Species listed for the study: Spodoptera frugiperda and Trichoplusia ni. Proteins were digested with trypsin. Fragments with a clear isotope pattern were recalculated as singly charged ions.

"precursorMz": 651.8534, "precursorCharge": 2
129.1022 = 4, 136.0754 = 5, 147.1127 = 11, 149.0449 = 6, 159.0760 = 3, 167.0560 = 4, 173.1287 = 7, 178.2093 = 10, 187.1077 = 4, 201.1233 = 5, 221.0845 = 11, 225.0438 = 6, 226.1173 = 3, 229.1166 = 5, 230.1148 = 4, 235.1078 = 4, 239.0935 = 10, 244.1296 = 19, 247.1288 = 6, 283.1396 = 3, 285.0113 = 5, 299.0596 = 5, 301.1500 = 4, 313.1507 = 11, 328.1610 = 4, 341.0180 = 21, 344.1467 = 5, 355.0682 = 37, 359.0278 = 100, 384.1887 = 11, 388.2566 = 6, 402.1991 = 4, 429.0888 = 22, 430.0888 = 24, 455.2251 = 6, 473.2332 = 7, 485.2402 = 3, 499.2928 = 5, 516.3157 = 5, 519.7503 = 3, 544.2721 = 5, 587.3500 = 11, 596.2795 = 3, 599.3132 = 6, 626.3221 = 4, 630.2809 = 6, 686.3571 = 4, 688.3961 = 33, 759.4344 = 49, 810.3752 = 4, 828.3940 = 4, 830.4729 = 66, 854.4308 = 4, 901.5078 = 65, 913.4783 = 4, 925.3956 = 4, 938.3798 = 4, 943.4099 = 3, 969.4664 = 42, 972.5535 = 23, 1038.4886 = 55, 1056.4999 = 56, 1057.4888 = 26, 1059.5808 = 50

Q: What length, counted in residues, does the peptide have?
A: Its length is 14 residues.

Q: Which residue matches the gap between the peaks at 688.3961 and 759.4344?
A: Taking the difference yields 71.0383, in agreement with alanine (A), residue mass 71.0371.

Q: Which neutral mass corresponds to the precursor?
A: Neutral mass: 1301.692 Da; formula: (m/z − 1.00728) × 2.

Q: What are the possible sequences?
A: SGVSAAAATAQQLK [99%]

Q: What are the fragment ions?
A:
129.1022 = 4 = y1-H2O, 136.0754 = 5 = unassigned, 147.1127 = 11 = y1, 149.0449 = 6 = unassigned, 159.0760 = 3 = internal-SA, 167.0560 = 4 = unassigned, 173.1287 = 7 = unassigned, 178.2093 = 10 = unassigned, 187.1077 = 4 = internal-VS, 201.1233 = 5 = unassigned, 221.0845 = 11 = unassigned, 225.0438 = 6 = unassigned, 226.1173 = 3 = b3-H2O, 229.1166 = 5 = unassigned, 230.1148 = 4 = internal-SAA, 235.1078 = 4 = unassigned, 239.0935 = 10 = unassigned, 244.1296 = 19 = b3, 247.1288 = 6 = unassigned, 283.1396 = 3 = internal-TAQ-H2O, 285.0113 = 5 = unassigned, 299.0596 = 5 = unassigned, 301.1500 = 4 = internal-TAQ, 313.1507 = 11 = b4-H2O, 328.1610 = 4 = internal-AQQ, 341.0180 = 21 = unassigned, 344.1467 = 5 = unassigned, 355.0682 = 37 = unassigned, 359.0278 = 100 = unassigned, 384.1887 = 11 = b5-H2O, 388.2566 = 6 = y3, 402.1991 = 4 = b5, 429.0888 = 22 = unassigned, 430.0888 = 24 = unassigned, 455.2251 = 6 = b6-H2O, 473.2332 = 7 = b6, 485.2402 = 3 = unassigned, 499.2928 = 5 = y4-NH3, 516.3157 = 5 = y4, 519.7503 = 3 = unassigned, 544.2721 = 5 = b7, 587.3500 = 11 = y5, 596.2795 = 3 = unassigned, 599.3132 = 6 = unassigned, 626.3221 = 4 = unassigned, 630.2809 = 6 = unassigned, 686.3571 = 4 = unassigned, 688.3961 = 33 = y6, 759.4344 = 49 = y7, 810.3752 = 4 = unassigned, 828.3940 = 4 = unassigned, 830.4729 = 66 = y8, 854.4308 = 4 = unassigned, 901.5078 = 65 = y9, 913.4783 = 4 = unassigned, 925.3956 = 4 = unassigned, 938.3798 = 4 = unassigned, 943.4099 = 3 = unassigned, 969.4664 = 42 = unassigned, 972.5535 = 23 = y10, 1038.4886 = 55 = unassigned, 1056.4999 = 56 = unassigned, 1057.4888 = 26 = unassigned, 1059.5808 = 50 = y11